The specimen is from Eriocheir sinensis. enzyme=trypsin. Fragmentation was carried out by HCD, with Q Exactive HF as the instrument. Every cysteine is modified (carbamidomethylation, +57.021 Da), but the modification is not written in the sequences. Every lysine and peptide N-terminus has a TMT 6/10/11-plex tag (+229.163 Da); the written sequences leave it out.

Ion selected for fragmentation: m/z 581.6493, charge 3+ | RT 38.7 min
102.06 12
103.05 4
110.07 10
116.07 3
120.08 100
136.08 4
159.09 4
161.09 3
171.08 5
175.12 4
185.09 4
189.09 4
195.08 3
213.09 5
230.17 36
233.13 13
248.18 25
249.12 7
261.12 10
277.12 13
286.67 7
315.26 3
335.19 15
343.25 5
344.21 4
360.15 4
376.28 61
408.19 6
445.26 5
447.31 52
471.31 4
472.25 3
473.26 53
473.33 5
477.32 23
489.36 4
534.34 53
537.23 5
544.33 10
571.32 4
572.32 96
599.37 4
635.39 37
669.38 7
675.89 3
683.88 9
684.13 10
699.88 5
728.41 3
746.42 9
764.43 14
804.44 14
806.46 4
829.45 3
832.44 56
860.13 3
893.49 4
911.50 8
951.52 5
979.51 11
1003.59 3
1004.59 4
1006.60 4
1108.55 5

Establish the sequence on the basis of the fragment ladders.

With m/z 581.6493 and charge 3+, the precursor has a neutral mass of 1741.926 Da.

The y series goes from the C-terminus, and its starting value is water plus a proton (19.018):
y1 376.28: +357.26 = K(+229.16)
y2 447.31: +71.03 = A
y3 534.34: +87.03 = S
y4 635.39: +101.05 = T
y5 764.43: +129.04 = E
y6 911.50: +147.07 = F
Intact peptide (MH+) less the final y ion: 831.43 = an unassigned stretch

The b ladder begins at 1.007 (a proton) and is read from the N-terminus:
b1 344.21: +343.20 = N with the terminal +229.16
b2 473.26: +129.05 = E
b3 572.32: +99.06 = V
b4 669.38: +97.06 = P
b5 832.44: +163.06 = Y
b6 979.51: +147.07 = F
b7 1108.55: +129.04 = E

The peptide comes out as NEVPYFETSAK, calculated mass 1741.929 Da.

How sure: 99%
What each peak is: [(376.28, "y1"), (447.31, "y2"), (534.34, "y3"), (635.39, "y4"), (764.43, "y5"), (911.50, "y6"), (344.21, "b1"), (473.26, "b2"), (572.32, "b3"), (669.38, "b4"), (832.44, "b5"), (979.51, "b6"), (1108.55, "b7"), (746.42, "y5-H2O"), (893.49, "y6-H2O"), (445.26, "a2"), (544.33, "a3"), (804.44, "a5"), (951.52, "a6"), (161.09, "int TS-CO"), (171.08, "int TS-H2O"), (189.09, "int TS"), (233.13, "int PY-CO"), (249.12, "int FE-CO"), (261.12, "int PY"), (277.12, "int FE"), (408.19, "int PYF"), (537.23, "int PYFE"), (102.06, "imm(E)"), (120.08, "imm(F)"), (136.08, "imm(Y)"), (230.17, "intact tag")]